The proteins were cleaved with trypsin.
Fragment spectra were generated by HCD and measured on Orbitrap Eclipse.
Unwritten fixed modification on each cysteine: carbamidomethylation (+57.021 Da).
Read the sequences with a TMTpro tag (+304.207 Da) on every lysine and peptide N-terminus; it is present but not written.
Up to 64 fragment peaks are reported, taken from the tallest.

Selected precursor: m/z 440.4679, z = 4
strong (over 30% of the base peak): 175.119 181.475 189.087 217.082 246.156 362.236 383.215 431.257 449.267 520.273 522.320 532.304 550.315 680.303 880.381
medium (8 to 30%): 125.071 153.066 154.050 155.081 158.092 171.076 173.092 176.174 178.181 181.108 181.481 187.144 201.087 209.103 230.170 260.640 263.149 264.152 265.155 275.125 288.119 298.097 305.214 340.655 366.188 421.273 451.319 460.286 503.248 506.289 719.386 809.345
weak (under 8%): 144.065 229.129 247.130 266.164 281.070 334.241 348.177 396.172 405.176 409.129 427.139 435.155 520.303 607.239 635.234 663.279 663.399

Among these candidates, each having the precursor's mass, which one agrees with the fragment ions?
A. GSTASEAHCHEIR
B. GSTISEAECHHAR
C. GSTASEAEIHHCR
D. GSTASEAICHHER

Answer: B (GSTISEAECHHAR). The matched b and y ions number 4 for A, 14 for B, 4 for C and 4 for D.

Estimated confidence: firm, 99%
Annotated peaks: 158.09 y1-NH3, 171.08 int. ST-H2O, 173.09 int. EA-CO, 175.12 y1, 181.11 int. HA-CO, 189.09 int. ST, 201.09 int. EA, 209.10 int. HA, 217.08 int. SE, 229.13 y2-NH3, 246.16 y2, 247.13 int. HH-CO, 260.64 y4^2+, 275.13 int. HH, 288.12 int. SEA, 298.10 int. CH, 305.21 intact tag, 334.24 a1, 340.66 y5^2+, 362.24 b1, 366.19 y3-NH3, 383.22 y3, 396.17 y6-H2O^2+, 405.18 y6^2+, 409.13 int. ECH-H2O, 421.27 a2, 427.14 int. ECH, 431.26 b2-H2O, 435.16 int. CHH, 449.27 b2, 503.25 y4-NH3, 520.27 y4, 522.32 a3, 532.30 b3-H2O, 550.32 b3, 663.28 y5-NH3, 663.40 b4, 680.30 y5, 809.35 y6, 880.38 y7